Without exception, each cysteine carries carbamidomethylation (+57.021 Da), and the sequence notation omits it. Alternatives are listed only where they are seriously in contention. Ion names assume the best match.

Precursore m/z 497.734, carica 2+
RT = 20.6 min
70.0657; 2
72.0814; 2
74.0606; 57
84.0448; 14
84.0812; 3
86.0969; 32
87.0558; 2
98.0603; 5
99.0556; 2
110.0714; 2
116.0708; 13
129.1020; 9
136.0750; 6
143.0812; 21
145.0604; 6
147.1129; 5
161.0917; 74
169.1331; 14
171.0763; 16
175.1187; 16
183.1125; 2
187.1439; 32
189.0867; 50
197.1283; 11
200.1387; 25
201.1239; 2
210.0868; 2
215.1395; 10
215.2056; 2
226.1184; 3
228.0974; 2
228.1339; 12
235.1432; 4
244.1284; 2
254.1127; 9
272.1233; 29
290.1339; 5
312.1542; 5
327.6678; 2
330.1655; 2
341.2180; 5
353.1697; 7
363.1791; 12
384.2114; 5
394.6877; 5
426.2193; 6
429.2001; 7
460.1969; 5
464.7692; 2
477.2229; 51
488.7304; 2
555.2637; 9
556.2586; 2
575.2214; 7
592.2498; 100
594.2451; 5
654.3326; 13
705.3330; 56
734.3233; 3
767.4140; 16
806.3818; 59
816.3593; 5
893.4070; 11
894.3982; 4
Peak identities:
  74.0606 a1+
  86.0969 Imm-L/I
  87.0558 Imm-N
  161.0917 a2+
  171.0763 b2-H2O+
  175.1187 y1+
  187.1439 TL-CO internal
  189.0867 b2+
  197.1283 TL-H2O internal
  215.1395 TL internal
  272.1233 b3-H2O+
  290.1339 b3+
  312.1542 TLD-H2O internal
  330.1655 TLD internal
  353.1697 y6++
  363.1791 y3+
  394.6877 y7-H2O++
  460.1969 y4-NH3+
  477.2229 y4+
  488.7304 p-H2O++
  575.2214 y5-NH3+
  592.2498 y5+
  705.3330 y6+
  806.3818 y7+
  893.4070 y8+
Likeliest peptide: TSTLDNGMR
Estimated confidence: 99%
Calculated mass: 993.4549 Da | Explained intensity: 72% | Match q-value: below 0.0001 | Protein match: Mitochondrial-processing peptidase subunit beta (100115333, A0A7M6UG10) | Protein positions: 47-55 | Species: Nasonia vitripennis | Observed mass: 993.453 Da | Residues the ladder does not order: G7-M8
Further peaks fit a co-eluting peptide: NLLVEHGGR/2 at m/z 497.77, with b2+ 228.1339, b3+ 341.2180, y4+ 426.2193, y5+ 555.2637, y6+ 654.3326, y7+ 767.4140

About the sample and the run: The sample material stems from Nasonia vitripennis. Proteomic profiling of heads, legs and testes of Nasonia vitripennis males across four successive pupal stages (white, red-eyed white, bicolor, black nymph), with a focus on testis differentiation. Each tissue and stage was sampled as three independent pools of 64 wasps. Proteolysis was carried out with trypsin. Note that the instrument was Q Exactive HF.